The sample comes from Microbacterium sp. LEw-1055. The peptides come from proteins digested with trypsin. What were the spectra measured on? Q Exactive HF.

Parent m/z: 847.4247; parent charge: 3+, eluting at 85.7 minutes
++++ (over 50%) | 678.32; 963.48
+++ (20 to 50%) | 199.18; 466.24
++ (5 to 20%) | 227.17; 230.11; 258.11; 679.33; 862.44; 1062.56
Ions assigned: y3 +RQY = 466.24, y5 +PD = 678.32, y7 +AL = 862.44, y8 +T = 963.48, y9 +V = 1062.56, b2 +IL = 227.17, a2 = 199.18, internal TQ = 230.11
Leading candidate: ILTDETTFTQEQAVTALPDRQY, 90%
Mods: none; Intensity explained: 91%; Backbone bonds with an ion: 6 of 21; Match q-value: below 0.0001; Order not fixed by the main ion series: T3-A13, A16-L17, P18-D19, R20-Y22